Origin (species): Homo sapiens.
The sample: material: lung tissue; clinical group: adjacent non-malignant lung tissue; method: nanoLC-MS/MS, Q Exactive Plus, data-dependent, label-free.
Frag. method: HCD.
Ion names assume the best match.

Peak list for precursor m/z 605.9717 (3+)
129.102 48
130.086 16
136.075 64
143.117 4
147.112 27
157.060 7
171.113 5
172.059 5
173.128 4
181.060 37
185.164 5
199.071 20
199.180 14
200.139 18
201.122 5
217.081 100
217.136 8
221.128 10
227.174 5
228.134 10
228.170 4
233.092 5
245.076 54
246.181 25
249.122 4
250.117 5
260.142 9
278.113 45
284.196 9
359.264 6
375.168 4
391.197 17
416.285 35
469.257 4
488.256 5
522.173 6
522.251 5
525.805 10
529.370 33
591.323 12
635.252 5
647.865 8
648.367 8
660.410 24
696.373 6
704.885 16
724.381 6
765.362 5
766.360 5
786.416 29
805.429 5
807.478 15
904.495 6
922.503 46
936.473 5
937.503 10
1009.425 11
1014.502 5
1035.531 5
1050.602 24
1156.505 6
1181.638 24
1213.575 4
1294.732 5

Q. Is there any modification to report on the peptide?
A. No, none.

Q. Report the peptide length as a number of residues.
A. 15 residues.

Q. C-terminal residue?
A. Lysine, written K.

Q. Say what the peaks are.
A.
mz,ion
129.102,y1-H2O
130.086,y1-NH3
136.075,imm. Y
143.117,int IG-CO
147.112,y1
171.113,int IG
200.139,int NI-CO
217.081,a2
228.134,int NI
228.170,y2-H2O
245.076,b2
246.181,y2
250.117,int YN-CO
260.142,int MK
278.113,int YN
284.196,int IGL
359.264,y3
375.168,int MKD
391.197,int YNI
416.285,y4
525.805,y9^2
529.370,y5
591.323,y10^2
647.865,y11^2
648.367,y11^2 M+1
660.410,y6
696.373,y12-NH3^2
704.885,y12^2
786.416,y13^2
807.478,y7
904.495,y8-H2O
922.503,y8
1009.425,b8
1050.602,y9
1156.505,b9
1181.638,y10
1294.732,y11

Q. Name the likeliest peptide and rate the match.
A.
- DEYNIMKDFMIGLVK (0.99)

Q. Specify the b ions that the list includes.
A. b2, b8 and b9.

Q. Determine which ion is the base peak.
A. Peak m/z 217.081 -> a2: the first 2 residues (DE), charge 1+, minus CO.

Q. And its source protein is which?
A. Collagen alpha-6(VI) chain (COL6A6, A6NMZ7), residues 823 to 837.